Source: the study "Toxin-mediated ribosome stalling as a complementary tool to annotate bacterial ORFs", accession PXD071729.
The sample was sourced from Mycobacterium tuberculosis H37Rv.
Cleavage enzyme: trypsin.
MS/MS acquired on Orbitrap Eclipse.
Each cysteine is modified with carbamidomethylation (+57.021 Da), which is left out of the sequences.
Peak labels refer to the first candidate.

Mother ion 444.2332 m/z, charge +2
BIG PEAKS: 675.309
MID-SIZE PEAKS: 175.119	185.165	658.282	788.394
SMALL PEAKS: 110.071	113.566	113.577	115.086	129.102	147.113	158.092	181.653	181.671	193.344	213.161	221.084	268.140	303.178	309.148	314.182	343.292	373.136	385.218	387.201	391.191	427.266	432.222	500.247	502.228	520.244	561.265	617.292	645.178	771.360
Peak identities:
* 175.119 = y1 +R
* 303.178 = y2 +Q
* 432.222 = y3 +E
* 561.265 = y4 +E
* 675.309 = y5 +N
* 788.394 = y6 +L
* 213.161 = b2 +VL
* 158.092 = y1-17
* 658.282 = y5-17
* 771.360 = y6-17
* 185.165 = a2
* 373.136 = int(NEE)
Plausible peptides:
1. VLNEEQR, probability 0.99
PTMs: none
Formula: C36H62N12O14
Theoretical neutral mass: 886.4508 Da
Precursor error: +1.1 ppm
Explained intensity: 68%
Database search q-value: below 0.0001
Protein match: Catalase (CAT, P00432)
Organism: Bos taurus
Order taken from the database: none
Apparently also in the isolation window: DRLDPDR, charge 2, m/z 443.72; its peaks: b3 385.218, y3 387.201, b4 500.247, y4 502.228